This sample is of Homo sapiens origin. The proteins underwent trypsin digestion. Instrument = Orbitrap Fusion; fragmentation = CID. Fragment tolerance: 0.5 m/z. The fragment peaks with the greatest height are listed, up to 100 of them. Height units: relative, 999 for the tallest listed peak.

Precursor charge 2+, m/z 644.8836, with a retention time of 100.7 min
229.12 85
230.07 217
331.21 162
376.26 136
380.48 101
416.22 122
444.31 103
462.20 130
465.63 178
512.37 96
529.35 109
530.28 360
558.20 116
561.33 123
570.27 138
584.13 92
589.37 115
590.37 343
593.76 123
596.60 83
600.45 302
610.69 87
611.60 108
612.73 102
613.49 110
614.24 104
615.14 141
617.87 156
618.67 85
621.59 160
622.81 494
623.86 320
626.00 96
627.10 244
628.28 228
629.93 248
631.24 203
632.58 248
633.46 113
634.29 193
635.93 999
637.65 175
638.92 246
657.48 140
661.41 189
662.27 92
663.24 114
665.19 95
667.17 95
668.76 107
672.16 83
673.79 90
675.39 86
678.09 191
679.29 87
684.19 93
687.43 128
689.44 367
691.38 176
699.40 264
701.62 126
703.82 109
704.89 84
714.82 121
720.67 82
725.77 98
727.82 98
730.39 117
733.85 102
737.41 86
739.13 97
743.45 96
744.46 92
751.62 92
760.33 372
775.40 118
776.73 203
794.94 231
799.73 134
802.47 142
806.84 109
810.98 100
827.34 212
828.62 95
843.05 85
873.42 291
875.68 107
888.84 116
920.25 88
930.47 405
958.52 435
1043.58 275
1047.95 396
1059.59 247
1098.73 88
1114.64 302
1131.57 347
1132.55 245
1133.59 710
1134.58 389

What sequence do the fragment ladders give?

Converting the precursor at m/z 644.8836 (2+) to neutral mass gives 1287.753 Da.

y series read C-terminus first; origin at water plus a proton (19.018):
y? 416.22: +397.20 = an unresolved gap
y? 529.35: +113.13 = L/I
y? 600.45: +71.10 = A
y? 699.40: +98.95 = V
y? 958.52: +259.12 = possibly C(+57.02) + V, or M + Q
Step from the final y ion to the whole peptide (MH+): 330.24 = T with the terminal +229.16

b-ion ladder, read starting at the N-terminus, from a single proton (1.007):
b1 331.21: +330.20 = T with the terminal +229.16
b2 462.20: +130.99 = M
b3 590.37: +128.17 = Q
b4 689.44: +99.07 = V
b5 760.33: +70.89 = A
b6 873.42: +113.09 = L/I
b7 930.47: +57.05 = G
b8 1043.58: +113.11 = L/I
b9 1114.64: +71.06 = A
Difference between MH+ less water and the last b ion: 156.11 = R

Calculated mass 1287.754 Da; matched peptide (+229.16)-TMQVALGLAR. Telling L from I takes more than these masses.

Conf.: 99%
Interpreted peaks:
229.12 y2-NH3
331.21 b1
416.22 y4
444.31 b2-H2O
462.20 b2
529.35 y5
590.37 b3
600.45 y6
635.93 p-H2O²⁺
661.41 a4
689.44 b4
699.40 y7
760.33 b5
873.42 b6
930.47 b7
958.52 y9
1043.58 b8
1114.64 b9